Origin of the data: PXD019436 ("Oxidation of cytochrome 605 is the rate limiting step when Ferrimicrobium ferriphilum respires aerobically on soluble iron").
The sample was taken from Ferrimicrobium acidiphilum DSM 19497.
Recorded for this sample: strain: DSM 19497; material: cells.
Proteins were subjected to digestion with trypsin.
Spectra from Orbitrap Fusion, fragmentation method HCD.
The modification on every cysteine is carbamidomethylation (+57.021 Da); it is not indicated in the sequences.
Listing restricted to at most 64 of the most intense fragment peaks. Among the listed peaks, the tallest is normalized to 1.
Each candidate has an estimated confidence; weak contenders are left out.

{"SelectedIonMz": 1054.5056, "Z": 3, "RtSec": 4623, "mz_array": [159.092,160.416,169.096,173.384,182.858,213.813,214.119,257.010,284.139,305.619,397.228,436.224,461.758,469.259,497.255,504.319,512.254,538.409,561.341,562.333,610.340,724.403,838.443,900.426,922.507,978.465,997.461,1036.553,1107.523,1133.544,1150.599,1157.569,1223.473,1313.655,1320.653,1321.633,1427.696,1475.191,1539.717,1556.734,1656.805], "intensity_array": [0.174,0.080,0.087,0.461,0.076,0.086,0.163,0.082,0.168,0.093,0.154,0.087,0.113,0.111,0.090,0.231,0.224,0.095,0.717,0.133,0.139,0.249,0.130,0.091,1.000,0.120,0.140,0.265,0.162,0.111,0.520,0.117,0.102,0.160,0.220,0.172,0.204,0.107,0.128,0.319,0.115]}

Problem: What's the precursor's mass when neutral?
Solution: The neutral mass is 3160.495 Da, from (m/z − 1.00728) × 3.

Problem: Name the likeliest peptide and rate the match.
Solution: {"VNPWIDLGFDYWVENYNNPTYGPLFK": "high"}

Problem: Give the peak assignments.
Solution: {"y8": 922.507, "y5": 561.341, "y10": 1150.599, "y13": 1556.734, "y9": 1036.553, "y6": 724.403, "y4": 504.319, "int PWID": 512.254, "y12": 1427.696, "immonium W": 159.092, "int PW": 284.139, "b2": 214.119, "y11": 1313.655, "b5": 610.340, "b7": 838.443, "y13-NH3": 1539.717, "b10": 1157.569, "y8++": 461.758, "a4": 469.259, "b4": 497.255}

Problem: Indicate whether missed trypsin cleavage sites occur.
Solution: None.

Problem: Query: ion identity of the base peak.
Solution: m/z 922.507, ion y8, the last 8 residues (PTYGPLFK), charge 1+.

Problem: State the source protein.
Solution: Periplasmic oligopeptide-binding protein (oppA, A0A0D8FXN5), residues 342 to 367.